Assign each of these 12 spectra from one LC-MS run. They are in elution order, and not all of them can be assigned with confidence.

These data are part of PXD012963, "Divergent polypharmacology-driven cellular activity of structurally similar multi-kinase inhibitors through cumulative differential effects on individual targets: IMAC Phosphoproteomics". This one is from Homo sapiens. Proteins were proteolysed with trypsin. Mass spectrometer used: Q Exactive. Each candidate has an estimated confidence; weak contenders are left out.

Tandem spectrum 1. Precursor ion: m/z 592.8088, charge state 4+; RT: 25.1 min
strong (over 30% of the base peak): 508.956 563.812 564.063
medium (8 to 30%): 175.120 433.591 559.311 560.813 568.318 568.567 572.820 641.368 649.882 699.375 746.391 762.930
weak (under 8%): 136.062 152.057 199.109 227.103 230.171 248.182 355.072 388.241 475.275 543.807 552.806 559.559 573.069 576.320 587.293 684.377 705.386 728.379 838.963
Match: (+229.16)-ASSTST(+79.97)PEPTRK(+229.16)PWER
Match confidence: tentative
Alternatives: (+229.16)-ASSTS(+79.97)TPEPTRK(+229.16)PWER - doubtful
Peak annotations (first sequence): y1 (175.120), tag ion (230.171), b2 (388.241), y8+++ (433.591), b3 (475.275), y10+++ (508.956), precursor-H3PO4++++ (568.318), precursor-H3PO4++++ isotope (568.567), b4 (576.320), y4 (587.293), y8-NH3++ (641.368), y8++ (649.882), b6-H3PO4 (746.391), y10++ (762.930)

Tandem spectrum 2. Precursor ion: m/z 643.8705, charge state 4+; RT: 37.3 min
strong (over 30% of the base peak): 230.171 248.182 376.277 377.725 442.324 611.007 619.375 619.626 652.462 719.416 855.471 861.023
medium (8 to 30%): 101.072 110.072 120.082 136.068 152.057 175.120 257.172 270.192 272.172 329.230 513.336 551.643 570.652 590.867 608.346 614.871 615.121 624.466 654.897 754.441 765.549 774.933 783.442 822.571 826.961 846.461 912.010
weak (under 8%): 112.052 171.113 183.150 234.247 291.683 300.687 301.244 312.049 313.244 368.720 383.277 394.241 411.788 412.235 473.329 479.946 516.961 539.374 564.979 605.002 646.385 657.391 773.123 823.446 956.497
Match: (+229.16)-VLPLIGSQEQK(+229.16)S(+79.97)PGSHK(+229.16)
Match confidence: confident
Alternatives: none in contention
Peak annotations: immonium Q (101.072), immonium H (110.072), internal IG (171.113), tag ion (230.171), y2++ (257.172), y3-H2O++ (291.683), y3++ (300.687), a1 (301.244), y5-H2O++ (368.720), y1 (376.277), y5++ (377.725), y6-H3PO4++ (412.235), b2 (442.324), y2 (513.336), b3 (539.374), y7-H3PO4++ (590.867), precursor-H3PO4++++ (619.375), precursor-H3PO4++++ isotope (619.626), a4 (624.466), b4 (652.462), y8-H3PO4++ (654.897), y4 (657.391), y9-H3PO4++ (719.416), y5 (754.441), b5 (765.549), y10-H3PO4++ (783.442), b6 (822.571), y11-H3PO4++ (826.961), y12-H3PO4++ (855.471), b12-H3PO4++ (861.023), y13-H3PO4++ (912.010)

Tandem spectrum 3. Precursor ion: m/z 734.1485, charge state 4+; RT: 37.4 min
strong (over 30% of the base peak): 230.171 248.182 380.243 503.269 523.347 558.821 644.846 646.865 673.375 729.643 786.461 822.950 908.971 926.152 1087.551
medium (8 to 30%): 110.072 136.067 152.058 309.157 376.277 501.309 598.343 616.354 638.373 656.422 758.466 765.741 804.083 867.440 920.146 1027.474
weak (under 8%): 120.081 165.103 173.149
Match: [+229.1629]-GK[+229.1629]DIEDGDK[+229.1629]FIC[+58.0055]NDDFK[+229.1629]
Match confidence: fairly confident
Alternatives: none in contention
Peak annotations: immonium F (120.081), tag ion (230.171), y1 (376.277), b3++ (380.243), b5++ (501.309), y2 (523.347), b6++ (558.821), b10+++ (598.343), y3 (638.373), b8++ (644.846), precursor-H2O++++ (729.643), y5 (867.440)

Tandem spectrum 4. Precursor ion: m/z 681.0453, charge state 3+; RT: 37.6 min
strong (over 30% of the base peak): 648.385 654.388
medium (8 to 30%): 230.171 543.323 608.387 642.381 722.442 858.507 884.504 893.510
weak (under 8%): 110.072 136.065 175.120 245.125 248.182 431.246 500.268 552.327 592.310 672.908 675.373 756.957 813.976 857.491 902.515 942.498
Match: (+229.16)-SNS(+79.97)VEK(+229.16)PVSSILSR
Match confidence: confident
Alternatives: none in contention
Peak annotations: y1 (175.120), tag ion (230.171), y2-NH3 (245.125), b2 (431.246), b3-H3PO4 (500.268), b6-H3PO4++ (543.323), b6++ (592.310), y9++ (608.387), precursor-H3PO4+++ (648.385), y10++ (672.908), precursor-NH3+++ (675.373), y11++ (722.442), y12-H3PO4++ (756.957), y13-H3PO4++ (813.976), y8 (858.507)

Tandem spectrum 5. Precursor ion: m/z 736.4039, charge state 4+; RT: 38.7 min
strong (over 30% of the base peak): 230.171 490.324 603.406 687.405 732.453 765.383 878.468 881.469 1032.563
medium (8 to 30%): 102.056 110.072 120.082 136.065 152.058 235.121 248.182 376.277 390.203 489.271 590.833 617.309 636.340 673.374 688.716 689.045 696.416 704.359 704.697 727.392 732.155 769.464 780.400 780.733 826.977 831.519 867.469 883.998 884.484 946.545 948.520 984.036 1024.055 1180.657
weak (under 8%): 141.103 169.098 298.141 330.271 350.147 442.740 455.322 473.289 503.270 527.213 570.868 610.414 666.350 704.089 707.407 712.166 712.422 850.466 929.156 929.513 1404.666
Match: [+229.1629]-C[+58.0055]VFELPAENDK[+229.1629]PHDVEINK[+229.1629]
Match confidence: fairly confident
Alternatives: none in contention
Peak annotations: immonium E (102.056), immonium H (110.072), immonium F (120.082), tag ion (230.171), internal PAE (298.141), internal PHD (350.147), y1 (376.277), internal FEL (390.203), y2-NH3 (473.289), internal VFEL (489.271), y2 (490.324), internal PAEND (527.213), y8++ (590.833), y3 (603.406), b13+++ (666.350), y14+++ (688.716), y14+++ isotope (689.045), b14+++ (704.697), internal DK[+229.1629]PH (707.407), y4 (732.453), y9++ (769.464), b16+++ (780.733), y10++ (826.977), y5 (831.519), y11++ (883.998), y6-NH3 (929.513), y6 (946.545), y12++ (948.520), y13++ (984.036), y14-NH3++ (1024.055), y14++ (1032.563), y8 (1180.657)

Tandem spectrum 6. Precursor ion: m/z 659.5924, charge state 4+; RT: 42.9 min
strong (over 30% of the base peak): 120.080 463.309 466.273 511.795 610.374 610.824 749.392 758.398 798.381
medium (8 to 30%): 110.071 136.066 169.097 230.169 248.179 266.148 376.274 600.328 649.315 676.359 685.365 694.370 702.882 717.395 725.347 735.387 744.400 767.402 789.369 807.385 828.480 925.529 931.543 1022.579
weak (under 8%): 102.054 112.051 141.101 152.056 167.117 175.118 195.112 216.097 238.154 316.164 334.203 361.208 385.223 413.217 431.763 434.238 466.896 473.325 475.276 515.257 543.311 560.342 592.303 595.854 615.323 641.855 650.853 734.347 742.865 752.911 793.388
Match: (+229.16)-MGSK(+229.16)S(+79.97)PGNTSQPPAFFSK(+229.16)
Match confidence: fairly confident
Alternatives: none in contention
Peak annotations: immonium F (120.080), internal PA-CO (141.101), internal PP-CO (167.117), internal PA (169.097), internal PP (195.112), internal NT (216.097), tag ion (230.169), internal PPA (266.148), internal PAF (316.164), b1 (361.208), y1 (376.274), internal PPAF (413.217), b4++ (431.763), y2 (463.309), b5-H3PO4++ (466.273), y7++ (511.795), b5++ (515.257), b7-H3PO4++ (543.311), b7++ (592.303), b8-H3PO4++ (600.328), y3 (610.374), y9-NH3++ (610.824), b8++ (649.315), b9-H3PO4++ (650.853), b10-H3PO4++ (694.370), b10-H2O++ (734.347), b11-H3PO4++ (758.398), b11-H2O++ (798.381), b11++ (807.385), y5 (828.480), y6 (925.529), b5-H3PO4 (931.543), y7 (1022.579)

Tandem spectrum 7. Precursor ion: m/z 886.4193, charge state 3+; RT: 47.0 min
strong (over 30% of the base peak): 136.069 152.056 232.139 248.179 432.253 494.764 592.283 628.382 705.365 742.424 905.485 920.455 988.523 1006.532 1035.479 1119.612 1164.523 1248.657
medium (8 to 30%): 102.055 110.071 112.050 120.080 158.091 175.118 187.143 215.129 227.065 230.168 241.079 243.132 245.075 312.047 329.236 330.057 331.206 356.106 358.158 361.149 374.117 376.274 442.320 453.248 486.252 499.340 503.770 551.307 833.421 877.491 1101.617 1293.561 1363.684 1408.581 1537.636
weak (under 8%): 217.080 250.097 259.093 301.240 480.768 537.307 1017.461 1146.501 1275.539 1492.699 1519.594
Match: [+229.1629]-VLGENYTLEDEEDSQIC[+58.0055]TVGR
Match confidence: fairly confident
Alternatives: none in contention
Peak annotations: immonium E (102.055), y1-NH3 (158.091), y1 (175.118), internal ED-CO (217.080), internal ED-H2O (227.065), tag ion (230.168), y2 (232.139), internal EE-H2O (241.079), internal LE (243.132), internal ED (245.075), internal EE (259.093), a1 (301.240), b1 (329.236), y3 (331.206), internal EDE-H2O (356.106), internal LED (358.158), internal EDE (374.117), y4 (432.253), b2 (442.320), b3 (499.340), b4 (628.382), b5 (742.424), a6 (877.491), b6 (905.485), b7-H2O (988.523), b7 (1006.532), b8 (1119.612), b9 (1248.657), b10 (1363.684)

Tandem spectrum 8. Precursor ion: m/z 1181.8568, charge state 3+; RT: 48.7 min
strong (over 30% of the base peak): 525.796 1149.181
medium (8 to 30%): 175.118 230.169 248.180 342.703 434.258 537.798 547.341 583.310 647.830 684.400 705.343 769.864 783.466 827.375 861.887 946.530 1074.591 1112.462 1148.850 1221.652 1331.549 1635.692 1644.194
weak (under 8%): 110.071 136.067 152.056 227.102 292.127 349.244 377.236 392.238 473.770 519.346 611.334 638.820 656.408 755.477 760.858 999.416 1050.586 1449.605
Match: [+229.1629]-FGIHVYQFPEC[+58.0055]DS[+79.9663]DEDEDFK[+229.1629]QQDR
Match confidence: fairly confident
Alternatives: none in contention
Peak annotations: immonium H (110.071), y1 (175.118), internal PE (227.102), tag ion (230.169), internal YQ (292.127), b4++ (342.703), a1 (349.244), b1 (377.236), b5++ (392.238), b2 (434.258), b6++ (473.770), a3 (519.346), y6++ (525.796), b7++ (537.798), b3 (547.341), y7++ (583.310), b8++ (611.334), y8-H2O++ (638.820), y8++ (647.830), a4 (656.408), b4 (684.400), y9++ (705.343), a5 (755.477), y10-H2O++ (760.858), y10++ (769.864), b5 (783.466), y11++ (827.375), y12-H3PO4++ (861.887), b6 (946.530), y6 (1050.586), b7 (1074.591), precursor-H3PO4+++ (1149.181), b8 (1221.652)

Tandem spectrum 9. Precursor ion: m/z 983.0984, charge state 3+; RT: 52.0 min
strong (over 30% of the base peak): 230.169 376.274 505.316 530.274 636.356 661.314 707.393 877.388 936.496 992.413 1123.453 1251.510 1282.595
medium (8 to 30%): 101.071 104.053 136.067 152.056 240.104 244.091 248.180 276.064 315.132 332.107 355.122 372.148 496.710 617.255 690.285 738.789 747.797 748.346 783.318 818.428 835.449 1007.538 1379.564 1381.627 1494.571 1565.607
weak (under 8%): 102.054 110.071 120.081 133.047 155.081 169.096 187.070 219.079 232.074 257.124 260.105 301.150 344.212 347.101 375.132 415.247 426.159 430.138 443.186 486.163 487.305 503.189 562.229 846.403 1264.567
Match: [+229.1629]-NADMSEDMQQDAVDC[+58.0055]ATQAMEK[+229.1629]
Match confidence: fairly confident
Alternatives: none in contention
Peak annotations: immonium Q (101.071), immonium E (102.054), immonium M (104.053), internal AD (187.070), internal MS (219.079), tag ion (230.169), internal QD (244.091), internal QQ (257.124), internal MQ (260.105), internal ATQ (301.150), internal SED (332.107), b1 (344.212), internal QQD (372.148), internal DMQ (375.132), y1 (376.274), b2 (415.247), internal QQDA (443.186), y2-H2O (487.305), internal DMQQ (503.189), y2 (505.316), b3 (530.274), y3 (636.356), b4 (661.314), y4 (707.393), b5 (748.346), y5-NH3 (818.428), y5 (835.449), b6 (877.388), y6 (936.496), b7 (992.413), y7 (1007.538), b8 (1123.453), b9 (1251.510), b10 (1379.564)

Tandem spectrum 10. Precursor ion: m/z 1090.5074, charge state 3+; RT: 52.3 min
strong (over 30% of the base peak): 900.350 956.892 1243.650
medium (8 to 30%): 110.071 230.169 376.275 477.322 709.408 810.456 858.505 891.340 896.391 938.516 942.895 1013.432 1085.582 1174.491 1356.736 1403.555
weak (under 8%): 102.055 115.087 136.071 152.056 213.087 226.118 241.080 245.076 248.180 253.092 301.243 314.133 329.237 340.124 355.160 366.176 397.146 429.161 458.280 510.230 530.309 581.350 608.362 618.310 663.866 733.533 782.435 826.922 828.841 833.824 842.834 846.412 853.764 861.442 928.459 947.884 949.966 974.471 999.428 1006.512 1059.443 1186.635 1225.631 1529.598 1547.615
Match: [+229.1629]-VEC[+58.0055]YDYDNDGSHDLIGTFQTTMTK[+229.1629]
Match confidence: fairly confident
Alternatives: none in contention
Peak annotations: immonium E (102.055), immonium H (110.071), tag ion (230.169), a1 (301.243), b1 (329.237), internal SHD (340.124), internal HDL (366.176), y1 (376.275), internal DGSH (397.146), b2 (458.280), y2 (477.322), y3 (608.362), y4 (709.408), y5 (810.456), y6 (938.516), y7 (1085.582), y8 (1186.635), y9-H2O (1225.631), y9 (1243.650), y10 (1356.736)

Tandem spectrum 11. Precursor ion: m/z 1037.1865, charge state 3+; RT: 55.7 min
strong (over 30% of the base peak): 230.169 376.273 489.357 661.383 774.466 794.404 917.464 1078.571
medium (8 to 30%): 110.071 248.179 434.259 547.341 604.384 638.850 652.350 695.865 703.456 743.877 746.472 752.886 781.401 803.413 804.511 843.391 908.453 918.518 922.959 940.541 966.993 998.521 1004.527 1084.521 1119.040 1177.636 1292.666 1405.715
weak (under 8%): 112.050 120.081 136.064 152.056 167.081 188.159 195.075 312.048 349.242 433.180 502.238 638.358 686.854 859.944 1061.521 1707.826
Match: [+229.1629]-FGINIPS[+79.9663]PEHSNTIDVC[+58.0055]NTVDIK[+229.1629]
Match confidence: fairly confident
Alternatives: none in contention
Peak annotations: immonium H (110.071), immonium F (120.081), tag ion (230.169), a1 (349.242), y1 (376.273), b2 (434.259), y2 (489.357), b3 (547.341), y3 (604.384), b10-H3PO4++ (652.350), b4 (661.383), b11-H3PO4++ (695.865), y4 (703.456), a5 (746.472), b12-H3PO4++ (752.886), b5 (774.466), b13-H3PO4++ (803.413), b13-H2O++ (843.391), b14-H3PO4++ (859.944), b15-H3PO4++ (917.464), b7-H3PO4 (940.541), b16-H3PO4++ (966.993), precursor-H3PO4+++ (1004.527)

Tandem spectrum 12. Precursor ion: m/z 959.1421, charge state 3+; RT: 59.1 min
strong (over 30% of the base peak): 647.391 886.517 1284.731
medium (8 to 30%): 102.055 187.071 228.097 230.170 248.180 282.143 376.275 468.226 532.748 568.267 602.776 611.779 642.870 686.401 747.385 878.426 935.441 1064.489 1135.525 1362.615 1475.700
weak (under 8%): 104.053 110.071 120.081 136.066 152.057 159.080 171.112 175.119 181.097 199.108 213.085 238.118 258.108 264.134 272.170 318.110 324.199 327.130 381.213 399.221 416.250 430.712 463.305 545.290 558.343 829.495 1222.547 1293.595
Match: (+229.16)-WETTMGEASASIPTTVGS(+79.97)LPSSK(+229.16)
Match confidence: confident
Alternatives: none in contention
Peak annotations: immonium E (102.055), immonium M (104.053), internal PT-CO (171.112), internal PT-H2O (181.097), internal GE (187.071), internal PT (199.108), tag ion (230.170), internal GEA (258.108), internal MGE (318.110), y4++ (324.199), y1 (376.275), internal SIPT (399.221), b1 (416.250), y2 (463.305), b2 (545.290), y11-H3PO4++ (642.870), y4 (647.391), b4 (747.385), y6-H3PO4 (829.495), b5 (878.426), y7-H3PO4 (886.517), b6 (935.441), b7 (1064.489), b8 (1135.525), b9 (1222.547), y11-H3PO4 (1284.731), b10 (1293.595), b11-H2O (1362.615), b12-H2O (1475.700)